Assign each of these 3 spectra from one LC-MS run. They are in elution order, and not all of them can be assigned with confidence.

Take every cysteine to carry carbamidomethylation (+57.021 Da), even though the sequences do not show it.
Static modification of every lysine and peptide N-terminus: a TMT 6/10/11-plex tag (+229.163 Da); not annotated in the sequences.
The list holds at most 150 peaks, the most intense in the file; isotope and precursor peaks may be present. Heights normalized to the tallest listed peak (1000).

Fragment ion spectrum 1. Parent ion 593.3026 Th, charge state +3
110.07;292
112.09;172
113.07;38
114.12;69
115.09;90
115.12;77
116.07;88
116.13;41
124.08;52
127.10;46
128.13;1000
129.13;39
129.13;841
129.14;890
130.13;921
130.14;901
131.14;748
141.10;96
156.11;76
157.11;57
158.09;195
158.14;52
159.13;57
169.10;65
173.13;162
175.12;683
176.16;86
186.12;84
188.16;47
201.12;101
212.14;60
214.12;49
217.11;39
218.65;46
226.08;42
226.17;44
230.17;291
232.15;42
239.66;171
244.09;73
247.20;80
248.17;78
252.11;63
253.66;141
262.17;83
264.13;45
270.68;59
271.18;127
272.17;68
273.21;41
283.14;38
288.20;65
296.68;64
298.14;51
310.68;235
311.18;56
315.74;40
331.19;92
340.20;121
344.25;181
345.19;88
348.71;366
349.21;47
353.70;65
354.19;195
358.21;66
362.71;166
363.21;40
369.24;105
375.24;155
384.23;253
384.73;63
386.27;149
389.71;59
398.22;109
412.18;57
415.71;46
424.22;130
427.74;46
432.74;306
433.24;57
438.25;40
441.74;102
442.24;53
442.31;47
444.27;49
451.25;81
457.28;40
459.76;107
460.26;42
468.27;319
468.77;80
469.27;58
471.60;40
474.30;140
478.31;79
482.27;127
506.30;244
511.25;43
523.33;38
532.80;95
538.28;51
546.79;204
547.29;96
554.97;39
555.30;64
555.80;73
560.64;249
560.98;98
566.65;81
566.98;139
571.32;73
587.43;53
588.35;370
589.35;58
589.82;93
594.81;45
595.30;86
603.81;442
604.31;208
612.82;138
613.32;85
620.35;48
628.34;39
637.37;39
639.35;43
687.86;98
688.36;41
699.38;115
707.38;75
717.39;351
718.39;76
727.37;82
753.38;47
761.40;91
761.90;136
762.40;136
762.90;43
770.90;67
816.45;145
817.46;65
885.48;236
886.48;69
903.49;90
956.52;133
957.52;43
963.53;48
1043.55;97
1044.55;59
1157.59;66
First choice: RHNSAS[+79.9663]VENVSLR
Confidence in the match: near certain
Assigned peaks: Imm-H = 110.07 | Imm-R-NH3 = 112.09 | tag reporter = 128.13 | tag reporter = 129.13 | tag reporter = 129.13 | tag reporter = 129.14 | tag reporter = 130.13 | tag reporter = 130.14 | tag reporter = 131.14 | y1-H2O = 157.11 | y1-NH3 = 158.09 | int. SL-CO = 173.13 | y1 = 175.12 | int. NV-CO = 186.12 | int. SL = 201.12 | int. NV = 214.12 | int. EN-H2O = 226.08 | intact tag = 230.17 | int. EN = 244.09 | int. HN = 252.11 | b2-NH3++ = 253.66 | b2++ = 262.17 | y2-NH3 = 271.18 | y2 = 288.20 | b3-NH3++ = 310.68 | b3-NH3++ isotope = 311.18 | b4-H2O++ = 353.70 | b4-NH3++ = 354.19 | y3-NH3 = 358.21 | b4++ = 362.71 | b4++ isotope = 363.21 | y3 = 375.24 | b1 = 386.27 | b5-NH3++ = 389.71 | b5++ = 398.22 | b6-H3PO4++ = 432.74 | b6-H3PO4++ isotope = 433.24 | y4-NH3 = 457.28 | y4 = 474.30 | b7-H3PO4++ = 482.27 | b2-NH3 = 506.30 | b2 = 523.33 | b8-H3PO4++ = 546.79 | b8-H3PO4++ isotope = 547.29 | p-H3PO4+++ = 560.64 | p-H3PO4+++ isotope = 560.98 | y5-NH3 = 571.32 | y5 = 588.35 | y5 isotope = 589.35 | b9-H3PO4++ = 603.81 | b9-H3PO4++ isotope = 604.31 | b3-NH3 = 620.35 | b3 = 637.37 | y6-H2O = 699.38 | b4-NH3 = 707.38 | y6 = 717.39 | y6 isotope = 718.39 | y7 = 816.45 | y7 isotope = 817.46 | y8-H3PO4 = 885.48 | y8-H3PO4 isotope = 886.48 | y9-H3PO4 = 956.52 | y9-H3PO4 isotope = 957.52 | b7-H3PO4 = 963.53 | y10-H3PO4 = 1043.55 | y10-H3PO4 isotope = 1044.55 | y11-H3PO4 = 1157.59

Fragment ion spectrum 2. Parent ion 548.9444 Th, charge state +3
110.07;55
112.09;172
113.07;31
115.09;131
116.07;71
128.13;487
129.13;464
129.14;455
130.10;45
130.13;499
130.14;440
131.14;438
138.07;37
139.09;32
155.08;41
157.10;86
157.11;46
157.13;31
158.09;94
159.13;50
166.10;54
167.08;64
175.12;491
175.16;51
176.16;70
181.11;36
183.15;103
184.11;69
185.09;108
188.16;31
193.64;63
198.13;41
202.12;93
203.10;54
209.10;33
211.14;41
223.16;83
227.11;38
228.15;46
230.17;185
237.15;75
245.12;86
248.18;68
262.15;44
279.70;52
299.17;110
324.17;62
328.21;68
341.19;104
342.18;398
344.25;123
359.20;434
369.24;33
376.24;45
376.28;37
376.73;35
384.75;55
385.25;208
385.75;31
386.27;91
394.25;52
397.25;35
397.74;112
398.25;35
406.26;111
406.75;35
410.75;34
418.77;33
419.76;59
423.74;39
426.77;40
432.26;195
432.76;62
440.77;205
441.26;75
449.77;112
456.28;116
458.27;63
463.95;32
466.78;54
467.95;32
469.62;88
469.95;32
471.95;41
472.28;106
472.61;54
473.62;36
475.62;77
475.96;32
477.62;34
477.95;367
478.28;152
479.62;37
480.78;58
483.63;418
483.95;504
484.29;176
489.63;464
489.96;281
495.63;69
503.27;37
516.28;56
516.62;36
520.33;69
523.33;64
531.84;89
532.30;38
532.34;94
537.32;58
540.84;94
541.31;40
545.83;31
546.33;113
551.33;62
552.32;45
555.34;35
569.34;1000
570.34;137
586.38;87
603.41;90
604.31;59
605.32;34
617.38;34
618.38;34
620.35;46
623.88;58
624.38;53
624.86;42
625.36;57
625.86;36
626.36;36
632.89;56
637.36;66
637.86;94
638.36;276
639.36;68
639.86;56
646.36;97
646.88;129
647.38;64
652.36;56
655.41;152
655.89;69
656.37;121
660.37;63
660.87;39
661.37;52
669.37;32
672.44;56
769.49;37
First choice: RSLS[+79.9663]RS[+79.9663]PLPSR
Confidence in the match: very likely
Lower-ranked matches: RS[+79.9663]LSRS[+79.9663]PLPSR (long shot)
Assigned peaks for the first candidate: Imm-R-NH3 = 112.09 | tag reporter = 128.13 | tag reporter = 129.13 | tag reporter = 129.14 | tag reporter = 130.13 | tag reporter = 130.14 | tag reporter = 131.14 | y1-H2O = 157.11 | y1-NH3 = 158.09 | y1 = 175.12 | b1++ = 193.64 | b2-H2O++ = 228.15 | intact tag = 230.17 | b2++ = 237.15 | y2-NH3 = 245.12 | y2 = 262.15 | b4-H3PO4++ = 328.21 | y3-H2O = 341.19 | y3-NH3 = 342.18 | y3 = 359.20 | b1 = 386.27 | b5-H3PO4++ = 406.26 | b2-NH3 = 456.28 | y4 = 472.28 | p-H3PO4+++ = 516.28 | p-H3PO4+++ isotope = 516.62 | y5-H2O = 551.33 | y5-NH3 = 552.32 | y5 = 569.34 | y5 isotope = 570.34 | b3 = 586.38 | y6-H3PO4 = 638.36 | y6-H3PO4 isotope = 639.36 | b4-H3PO4 = 655.41

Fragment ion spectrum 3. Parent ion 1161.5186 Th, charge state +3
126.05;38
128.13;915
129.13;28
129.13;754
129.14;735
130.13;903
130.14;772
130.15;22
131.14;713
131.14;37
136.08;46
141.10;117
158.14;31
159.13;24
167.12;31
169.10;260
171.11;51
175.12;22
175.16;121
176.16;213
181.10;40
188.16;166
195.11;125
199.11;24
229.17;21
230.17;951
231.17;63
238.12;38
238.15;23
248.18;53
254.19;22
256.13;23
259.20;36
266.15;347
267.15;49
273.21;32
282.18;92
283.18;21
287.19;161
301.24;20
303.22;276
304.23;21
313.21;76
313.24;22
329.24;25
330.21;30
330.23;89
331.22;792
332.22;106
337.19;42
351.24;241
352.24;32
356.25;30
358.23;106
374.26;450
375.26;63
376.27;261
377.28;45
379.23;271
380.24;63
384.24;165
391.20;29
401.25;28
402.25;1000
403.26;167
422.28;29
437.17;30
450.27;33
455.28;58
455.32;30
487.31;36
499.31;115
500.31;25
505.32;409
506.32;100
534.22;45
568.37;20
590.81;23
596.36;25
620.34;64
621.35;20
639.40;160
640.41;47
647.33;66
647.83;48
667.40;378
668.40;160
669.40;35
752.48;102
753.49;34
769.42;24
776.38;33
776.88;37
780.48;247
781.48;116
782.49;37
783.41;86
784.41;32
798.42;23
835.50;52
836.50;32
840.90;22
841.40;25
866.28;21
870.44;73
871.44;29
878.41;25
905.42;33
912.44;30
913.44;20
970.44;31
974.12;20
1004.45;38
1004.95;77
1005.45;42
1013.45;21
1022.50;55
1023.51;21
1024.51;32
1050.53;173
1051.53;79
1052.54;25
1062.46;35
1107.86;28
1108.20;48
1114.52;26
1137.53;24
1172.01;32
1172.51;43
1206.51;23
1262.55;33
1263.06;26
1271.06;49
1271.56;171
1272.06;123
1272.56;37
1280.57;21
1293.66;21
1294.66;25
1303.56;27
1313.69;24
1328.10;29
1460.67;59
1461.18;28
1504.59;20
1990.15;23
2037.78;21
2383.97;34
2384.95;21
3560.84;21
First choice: TAPPALPTGYDSEEEEES[+79.9663]RPM[+15.9949]SYDEK
Confidence in the match: toss-up
Lower-ranked matches: TAPPALPTGYDS[+79.9663]EEEEESRPM[+15.9949]SYDEK (toss-up); TAPPALPT[+79.9663]GYDSEEEEESRPM[+15.9949]SYDEK (long shot)
Assigned peaks for the first candidate: tag reporter = 128.13 | tag reporter = 129.13 | tag reporter = 129.13 | tag reporter = 129.14 | tag reporter = 130.13 | tag reporter = 130.14 | tag reporter = 130.15 | tag reporter = 131.14 | tag reporter = 131.14 | Imm-Y = 136.08 | int. AP-CO = 141.10 | int. PP-CO = 167.12 | int. AP = 169.10 | int. PT-CO = 171.11 | int. PT-H2O = 181.10 | int. PP = 195.11 | int. PT = 199.11 | intact tag = 230.17 | intact tag isotope = 231.17 | int. PTG-H2O = 238.12 | int. PTG = 256.13 | int. APP = 266.15 | int. APP isotope = 267.15 | int. PAL = 282.18 | a1 = 303.22 | a1 isotope = 304.23 | b1 = 331.22 | b1 isotope = 332.22 | int. APPA = 337.19 | a2 = 374.26 | a2 isotope = 375.26 | y1 = 376.27 | y1 isotope = 377.28 | int. PPAL = 379.23 | int. PPAL isotope = 380.24 | b2-H2O = 384.24 | b2 = 402.25 | b2 isotope = 403.26 | int. TGYD = 437.17 | y2-H2O = 487.31 | b3 = 499.31 | b3 isotope = 500.31 | y2 = 505.32 | y2 isotope = 506.32 | int. PTGYD = 534.22 | a4 = 568.37 | b4 = 596.36 | y3 = 620.34 | y3 isotope = 621.35 | a5 = 639.40 | a5 isotope = 640.41 | b5 = 667.40 | b5 isotope = 668.40 | b5 2nd isotope = 669.40 | a6 = 752.48 | a6 isotope = 753.49 | b6 = 780.48 | b6 isotope = 781.48 | b6 2nd isotope = 782.49 | y4 = 783.41 | y4 isotope = 784.41 | y5 = 870.44 | y5 isotope = 871.44 | y7-CH4SO = 1050.53 | y7-CH4SO isotope = 1051.53 | y7-CH4SO 2nd isotope = 1052.54 | y7 = 1114.52 | b11 = 1313.69 | y17-CH4SO = 2383.97 | y17-CH4SO isotope = 2384.95

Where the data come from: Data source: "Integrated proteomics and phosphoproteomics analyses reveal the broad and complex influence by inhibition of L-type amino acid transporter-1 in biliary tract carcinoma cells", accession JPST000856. Sample source (organism): Homo sapiens. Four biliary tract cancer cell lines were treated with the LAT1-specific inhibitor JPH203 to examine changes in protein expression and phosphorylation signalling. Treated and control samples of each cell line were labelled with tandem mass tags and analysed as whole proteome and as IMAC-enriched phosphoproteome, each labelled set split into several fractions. Recorded for this sample: strain: KKU-213; material: biliary tract cancer cells; extract: IMAC phosphopeptide enrichment. The digesting enzyme was trypsin. Run on Q Exactive.